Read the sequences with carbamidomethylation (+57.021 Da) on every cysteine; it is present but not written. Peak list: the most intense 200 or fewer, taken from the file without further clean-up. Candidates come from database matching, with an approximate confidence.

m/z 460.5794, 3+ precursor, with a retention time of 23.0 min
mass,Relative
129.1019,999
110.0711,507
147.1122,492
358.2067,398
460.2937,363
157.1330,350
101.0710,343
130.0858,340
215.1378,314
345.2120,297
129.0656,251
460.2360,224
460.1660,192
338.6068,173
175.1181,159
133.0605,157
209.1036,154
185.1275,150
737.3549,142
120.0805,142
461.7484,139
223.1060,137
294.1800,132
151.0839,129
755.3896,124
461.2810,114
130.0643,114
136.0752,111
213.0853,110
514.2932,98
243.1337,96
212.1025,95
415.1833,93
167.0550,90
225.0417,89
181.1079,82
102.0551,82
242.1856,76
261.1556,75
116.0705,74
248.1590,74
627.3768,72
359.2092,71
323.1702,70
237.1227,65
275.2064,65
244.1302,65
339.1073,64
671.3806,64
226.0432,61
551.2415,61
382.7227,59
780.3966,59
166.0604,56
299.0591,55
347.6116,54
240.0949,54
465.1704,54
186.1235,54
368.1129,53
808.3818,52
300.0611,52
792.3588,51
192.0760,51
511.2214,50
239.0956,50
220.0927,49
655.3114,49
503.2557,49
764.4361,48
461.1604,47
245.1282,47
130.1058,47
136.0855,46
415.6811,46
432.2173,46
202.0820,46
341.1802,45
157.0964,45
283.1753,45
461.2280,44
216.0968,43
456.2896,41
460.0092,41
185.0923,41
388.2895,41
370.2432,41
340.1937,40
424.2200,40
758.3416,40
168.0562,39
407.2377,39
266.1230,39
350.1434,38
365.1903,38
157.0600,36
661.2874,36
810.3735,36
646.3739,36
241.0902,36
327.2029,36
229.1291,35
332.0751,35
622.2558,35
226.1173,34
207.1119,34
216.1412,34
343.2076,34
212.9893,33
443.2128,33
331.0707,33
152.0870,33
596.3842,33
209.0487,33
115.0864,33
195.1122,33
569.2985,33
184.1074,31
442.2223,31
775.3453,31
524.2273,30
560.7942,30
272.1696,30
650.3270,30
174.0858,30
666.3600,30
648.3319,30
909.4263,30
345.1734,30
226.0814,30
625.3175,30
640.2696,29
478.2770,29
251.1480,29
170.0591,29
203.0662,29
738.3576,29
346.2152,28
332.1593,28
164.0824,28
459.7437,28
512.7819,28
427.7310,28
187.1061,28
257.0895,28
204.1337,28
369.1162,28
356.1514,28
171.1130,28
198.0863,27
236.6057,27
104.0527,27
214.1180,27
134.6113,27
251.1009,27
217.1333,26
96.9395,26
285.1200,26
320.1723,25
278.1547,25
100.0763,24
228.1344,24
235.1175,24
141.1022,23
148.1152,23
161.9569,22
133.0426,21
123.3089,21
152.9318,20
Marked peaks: 147.1122 (y1 +K) | 261.1556 (y2 +N) | 358.2067 (y3 +P) | 514.2932 (y5 +GV) | 627.3768 (y6 +I) | 764.4361 (y7 +H) | 382.7227 (y7++) | 569.2985 (y11++) | 243.1337 (b2 +IE) | 129.1019 (y1-H2O) | 130.0858 (y1-NH3) | 244.1302 (y2-NH3) | 340.1937 (y3-H2O) | 341.1802 (y3-NH3) | 560.7942 (y11-NH3++) | 625.3175 (y12-NH3++) | 503.2557 (b10-NH3++) | 215.1378 (a2) | 407.2377 (int(HIGV)) | 102.0551 (imm. E) | 110.0711 (imm. H) | 130.1058 (y1-H2O isotope) | 148.1152 (y1 isotope) | 216.1412 (a2 isotope) | 359.2092 (y3 isotope)
Peptide matches:
1. IENSTAHIGVPNK, probability 99%
PTMs: none
Molecular formula: C59H98N18O20
Calculated mass: 1378.7205 Da
Precursor error: -3.0 ppm
Intensity explained: 31%
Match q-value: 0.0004

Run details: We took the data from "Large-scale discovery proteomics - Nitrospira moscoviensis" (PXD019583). Source organism: Nitrospira moscoviensis. Sample conditions: run type: fraction series; strain: M-1; genome: NZ_CP011801.1; material: cells; medium: NOB mineral salts medium with nitrite; setting: membrane bioreactor, steady state; extract: soluble protein fraction, high pH reversed-phase fractionated; fraction: high pH fraction 3. Digestion was done with trypsin. The data come from Q Exactive.